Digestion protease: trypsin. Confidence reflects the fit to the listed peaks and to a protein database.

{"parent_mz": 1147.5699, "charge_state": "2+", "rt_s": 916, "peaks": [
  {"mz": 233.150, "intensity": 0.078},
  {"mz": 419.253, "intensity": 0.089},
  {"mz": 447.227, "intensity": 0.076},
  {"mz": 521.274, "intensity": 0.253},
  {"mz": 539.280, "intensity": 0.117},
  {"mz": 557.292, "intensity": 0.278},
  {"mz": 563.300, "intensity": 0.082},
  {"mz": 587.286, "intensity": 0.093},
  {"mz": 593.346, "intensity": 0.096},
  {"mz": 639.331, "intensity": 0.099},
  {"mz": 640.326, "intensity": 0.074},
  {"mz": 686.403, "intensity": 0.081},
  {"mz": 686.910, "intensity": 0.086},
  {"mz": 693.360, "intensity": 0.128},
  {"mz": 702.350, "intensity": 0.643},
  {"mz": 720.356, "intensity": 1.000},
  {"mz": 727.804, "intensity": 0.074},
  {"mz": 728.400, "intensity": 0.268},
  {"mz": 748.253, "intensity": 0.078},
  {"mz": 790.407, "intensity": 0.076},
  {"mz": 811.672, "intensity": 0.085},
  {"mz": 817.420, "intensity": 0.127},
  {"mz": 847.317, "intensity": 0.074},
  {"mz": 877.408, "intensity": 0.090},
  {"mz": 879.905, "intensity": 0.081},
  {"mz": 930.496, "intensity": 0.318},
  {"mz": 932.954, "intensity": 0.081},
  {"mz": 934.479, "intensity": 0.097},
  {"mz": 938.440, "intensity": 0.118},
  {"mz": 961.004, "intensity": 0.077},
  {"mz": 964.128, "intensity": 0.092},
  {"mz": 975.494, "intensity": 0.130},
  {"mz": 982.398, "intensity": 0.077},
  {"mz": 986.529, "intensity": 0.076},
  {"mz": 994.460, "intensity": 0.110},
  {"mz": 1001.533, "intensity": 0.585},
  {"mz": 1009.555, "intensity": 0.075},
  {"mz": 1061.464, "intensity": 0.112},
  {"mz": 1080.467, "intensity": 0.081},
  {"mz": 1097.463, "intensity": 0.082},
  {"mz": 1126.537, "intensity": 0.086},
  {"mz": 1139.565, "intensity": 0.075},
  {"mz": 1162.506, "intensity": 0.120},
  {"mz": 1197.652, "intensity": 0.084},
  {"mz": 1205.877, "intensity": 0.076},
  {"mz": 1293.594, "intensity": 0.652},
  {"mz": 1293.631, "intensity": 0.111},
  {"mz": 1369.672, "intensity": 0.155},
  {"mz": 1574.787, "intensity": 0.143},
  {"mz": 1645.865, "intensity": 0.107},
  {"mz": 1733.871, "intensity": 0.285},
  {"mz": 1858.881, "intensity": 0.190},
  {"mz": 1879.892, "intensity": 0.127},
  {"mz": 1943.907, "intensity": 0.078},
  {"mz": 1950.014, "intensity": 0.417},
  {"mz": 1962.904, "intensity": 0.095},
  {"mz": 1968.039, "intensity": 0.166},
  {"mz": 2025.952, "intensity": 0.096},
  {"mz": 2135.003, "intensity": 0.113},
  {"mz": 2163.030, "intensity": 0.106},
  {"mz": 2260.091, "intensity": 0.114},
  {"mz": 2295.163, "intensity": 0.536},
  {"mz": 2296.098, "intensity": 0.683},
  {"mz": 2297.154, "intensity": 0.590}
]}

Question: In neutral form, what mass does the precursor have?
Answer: That works out to 2293.125 Da: (m/z − 1.00728) × 2.

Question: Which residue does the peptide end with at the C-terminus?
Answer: Residue: leucine or isoleucine (L/I).

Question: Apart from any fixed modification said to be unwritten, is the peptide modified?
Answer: Yes, it is modified: carbamidomethylation on C13.

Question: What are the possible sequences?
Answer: TTAPSVYPLAPVC(+57.02)GDTTGSSVTL, very strong

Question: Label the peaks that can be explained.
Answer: 233.150 y2+ | 419.253 y4+ | 563.300 y6+ | 1097.463 y11+ | 1293.594 y13+ | 1574.787 y16+ | 557.292 b6+ | 720.356 b7+ | 817.420 b8+ | 930.496 b9+ | 1001.533 b10+ | 1197.652 b12+ | 1962.904 b20+ | 2163.030 b22+ | 539.280 b6-H2O+ | 702.350 b7-H2O+ | 447.227 internal PSVY